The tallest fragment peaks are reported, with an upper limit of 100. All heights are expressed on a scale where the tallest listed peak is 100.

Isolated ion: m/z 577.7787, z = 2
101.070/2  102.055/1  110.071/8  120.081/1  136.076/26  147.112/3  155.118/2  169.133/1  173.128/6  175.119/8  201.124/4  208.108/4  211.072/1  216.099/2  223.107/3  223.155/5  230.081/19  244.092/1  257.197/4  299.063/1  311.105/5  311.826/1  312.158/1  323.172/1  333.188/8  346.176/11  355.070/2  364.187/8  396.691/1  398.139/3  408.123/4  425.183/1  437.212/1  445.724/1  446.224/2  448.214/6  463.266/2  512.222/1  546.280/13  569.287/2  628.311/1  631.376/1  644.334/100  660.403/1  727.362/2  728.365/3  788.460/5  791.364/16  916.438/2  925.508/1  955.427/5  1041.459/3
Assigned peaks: y1 +R 175.119; y3 +AS 333.188; y4 +D 448.214; y6 +PV 644.334; y7 +M[Oxidation] 791.364; y9 +SY 1041.459; b2 +LS 201.124; b3 +Y 364.187; b3-H2O 346.176; b9-CH4SO 916.438; a2 173.128; internal YM[Oxidation] 311.105; internal PVD 312.158; internal SYM[Oxidation] 398.139; imm(Y) 136.076
Proposed peptide: LSYM[Oxidation]PVDASR, very high
PTMs: oxidation on M4 | Calculated monoisotopic mass: 1153.5438 Da | Precursor error: -0.8 ppm | Explained intensity: 65% | Cleavages seen: 7 of 9 | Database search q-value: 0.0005 | Species: Drosophila melanogaster | Neutral mass: 1153.543 Da | Stretches of unproven order: P5-V6, A8-S9

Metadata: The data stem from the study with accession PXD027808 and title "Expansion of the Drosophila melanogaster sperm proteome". Sampled organism(s): Drosophila melanogaster. The digesting enzyme was trypsin. The mass spectrometer was Q Exactive.